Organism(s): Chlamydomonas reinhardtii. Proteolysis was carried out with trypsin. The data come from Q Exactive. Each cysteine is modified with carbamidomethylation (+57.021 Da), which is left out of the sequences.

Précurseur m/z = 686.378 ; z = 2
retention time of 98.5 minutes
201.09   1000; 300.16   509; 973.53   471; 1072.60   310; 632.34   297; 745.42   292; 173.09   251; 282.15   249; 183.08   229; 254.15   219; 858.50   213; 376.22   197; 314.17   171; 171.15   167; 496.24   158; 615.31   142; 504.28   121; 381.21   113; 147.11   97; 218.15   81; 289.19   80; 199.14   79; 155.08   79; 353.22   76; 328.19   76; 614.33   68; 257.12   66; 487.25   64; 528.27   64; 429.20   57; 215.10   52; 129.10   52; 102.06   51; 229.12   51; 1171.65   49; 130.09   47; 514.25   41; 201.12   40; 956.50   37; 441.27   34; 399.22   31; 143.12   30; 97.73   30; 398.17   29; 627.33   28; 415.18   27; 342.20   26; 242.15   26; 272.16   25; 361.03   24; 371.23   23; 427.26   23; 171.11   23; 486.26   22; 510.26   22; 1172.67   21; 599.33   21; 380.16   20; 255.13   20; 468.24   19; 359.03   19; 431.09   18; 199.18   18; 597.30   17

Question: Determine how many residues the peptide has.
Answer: Residues: 13.

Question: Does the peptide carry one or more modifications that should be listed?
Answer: None.

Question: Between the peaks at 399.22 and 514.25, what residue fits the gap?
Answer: The peaks are 115.03 apart, matching aspartate (D) with residue mass 115.03.

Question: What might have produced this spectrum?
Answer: EAVVDLIQQSAAK
Probability: 0.99

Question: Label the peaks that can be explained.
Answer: a1 = 102.06; y1-H2O = 129.10; y1-NH3 = 130.09; int(AV-CO) = 143.12; y1 = 147.11; int(AV) = 171.11; int(VV-CO) = 171.15; a2 = 173.09; b2-H2O = 183.08; int(VV) = 199.14; b2 = 201.09; y2-NH3 = 201.12; int(VD) = 215.10; y2 = 218.15; int(DL) = 229.12; int(IQ) = 242.15; int(QQ) = 257.12; a3 = 272.16; b3-H2O = 282.15; y3 = 289.19; b3 = 300.16; int(VVD) = 314.17; int(VDL) = 328.19; int(DLI) = 342.20; a4 = 371.23; y4 = 376.22; b4-H2O = 381.21; b4 = 399.22; int(VVDL) = 427.26; int(VDLI) = 441.27; y5-H2O = 486.26; y5-NH3 = 487.25; b5-H2O = 496.24; y5 = 504.28; b5 = 514.25; y6-H2O = 614.33; y6-NH3 = 615.31; b6 = 627.33; y6 = 632.34; y7 = 745.42; y8 = 858.50; y9-NH3 = 956.50; y9 = 973.53; y10 = 1072.60

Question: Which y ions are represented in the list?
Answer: y1, y2, y3, y4, y5, y6, y7, y8, y9 and y10.

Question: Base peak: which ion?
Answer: Identity of m/z 201.09: b2 - the first 2 residues (EA), charge 1+.